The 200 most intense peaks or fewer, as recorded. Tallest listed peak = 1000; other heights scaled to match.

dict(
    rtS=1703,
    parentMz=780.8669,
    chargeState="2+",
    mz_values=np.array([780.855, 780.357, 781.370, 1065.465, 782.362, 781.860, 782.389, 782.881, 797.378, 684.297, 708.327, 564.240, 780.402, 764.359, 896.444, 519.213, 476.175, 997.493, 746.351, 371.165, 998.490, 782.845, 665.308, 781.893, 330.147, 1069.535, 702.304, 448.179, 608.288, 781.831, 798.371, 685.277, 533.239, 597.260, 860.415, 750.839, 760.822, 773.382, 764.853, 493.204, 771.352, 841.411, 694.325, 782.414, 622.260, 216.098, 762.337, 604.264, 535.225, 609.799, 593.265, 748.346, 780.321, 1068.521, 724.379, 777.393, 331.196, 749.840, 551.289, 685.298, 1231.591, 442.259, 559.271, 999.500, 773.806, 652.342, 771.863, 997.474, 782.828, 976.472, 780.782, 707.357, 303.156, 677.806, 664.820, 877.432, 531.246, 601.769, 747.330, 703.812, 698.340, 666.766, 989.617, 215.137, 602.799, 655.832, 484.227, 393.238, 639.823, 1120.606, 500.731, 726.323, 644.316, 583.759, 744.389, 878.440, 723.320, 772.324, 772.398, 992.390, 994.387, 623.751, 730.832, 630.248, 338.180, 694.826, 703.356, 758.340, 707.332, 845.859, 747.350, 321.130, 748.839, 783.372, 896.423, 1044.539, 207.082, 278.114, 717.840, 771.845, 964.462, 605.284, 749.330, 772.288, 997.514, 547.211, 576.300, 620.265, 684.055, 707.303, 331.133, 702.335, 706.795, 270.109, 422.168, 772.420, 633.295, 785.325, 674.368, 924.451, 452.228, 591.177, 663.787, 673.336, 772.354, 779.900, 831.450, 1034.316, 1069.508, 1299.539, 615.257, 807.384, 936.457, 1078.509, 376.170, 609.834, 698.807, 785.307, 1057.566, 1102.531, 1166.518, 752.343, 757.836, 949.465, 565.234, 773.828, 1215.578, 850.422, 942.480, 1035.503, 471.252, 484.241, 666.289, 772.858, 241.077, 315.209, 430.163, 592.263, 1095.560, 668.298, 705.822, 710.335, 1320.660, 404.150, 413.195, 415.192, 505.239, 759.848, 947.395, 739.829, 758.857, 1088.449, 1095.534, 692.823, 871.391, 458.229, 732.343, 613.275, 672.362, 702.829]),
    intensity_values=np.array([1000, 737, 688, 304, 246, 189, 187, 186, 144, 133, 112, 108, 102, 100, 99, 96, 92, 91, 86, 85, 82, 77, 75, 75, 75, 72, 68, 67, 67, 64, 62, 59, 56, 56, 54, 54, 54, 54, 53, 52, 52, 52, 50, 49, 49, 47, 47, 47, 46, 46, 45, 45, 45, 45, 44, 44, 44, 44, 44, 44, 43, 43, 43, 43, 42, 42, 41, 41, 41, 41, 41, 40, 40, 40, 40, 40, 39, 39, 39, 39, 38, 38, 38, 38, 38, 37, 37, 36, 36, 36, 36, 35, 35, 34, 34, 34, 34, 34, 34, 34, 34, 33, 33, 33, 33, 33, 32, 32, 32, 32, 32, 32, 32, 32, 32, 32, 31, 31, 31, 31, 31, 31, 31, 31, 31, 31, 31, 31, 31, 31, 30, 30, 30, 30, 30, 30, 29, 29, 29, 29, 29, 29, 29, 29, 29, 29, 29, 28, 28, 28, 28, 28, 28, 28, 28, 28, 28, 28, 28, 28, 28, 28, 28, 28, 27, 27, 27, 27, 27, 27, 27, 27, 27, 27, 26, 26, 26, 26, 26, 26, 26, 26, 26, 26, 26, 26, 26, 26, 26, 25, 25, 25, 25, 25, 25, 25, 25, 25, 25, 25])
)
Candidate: ASGNYATVISHNPET
Match confidence: 99%
Formula: C66H101N19O25 | Precursor error: -1.5 ppm | Intensity explained: 17% | Cleavages seen: 9 of 14 | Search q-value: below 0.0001 | Source protein: Large ribosomal subunit protein uL2 (RPL8, P62917) | Location: 129-143 | Organism: Homo sapiens | Specificity: one end was not made by the enzyme | Order not fixed by the main ion series: A1-G3, H11-N12, P13-T15
Marked peaks: 216.098 -> b3, 330.147 -> b4, 338.180 -> internal ISH, 422.168 -> internal SGNY, 452.228 -> internal ISHN, 476.175 -> b5-17, 493.204 -> b5, 547.211 -> b6-17, 564.240 -> b6, 597.260 -> y5, 608.288 -> b12(2+), 664.820 -> y12-17(2+), 666.289 -> y6-18, 684.297 -> y6, 685.298 -> y6 13C, 692.823 -> y13-18(2+), 746.351 -> b8-18, 747.330 -> b8-17, 747.350 -> b8-18 13C, 764.359 -> b8, 771.863 -> prec-18(2+), 797.378 -> y7, 860.415 -> b9-17, 877.432 -> b9, 878.440 -> b9 13C, 896.444 -> y8, 964.462 -> b10, 997.493 -> y9, 998.490 -> y9 13C, 999.500 -> y9 13C2, 1068.521 -> y10, 1215.578 -> b12, 1231.591 -> y11

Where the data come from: Taxonomy: Homo sapiens. Proteomic and phosphoproteomic profiling of esophagogastric junction adenocarcinoma tumors and paired normal adjacent tissues from patients. The design supports tumor versus normal adjacent tissue comparisons and comparison of proteomic subtypes among tumors. The sample: material: esophagogastric junction tissue. The proteins had been digested by trypsin. Acquisition instrument: autoflex.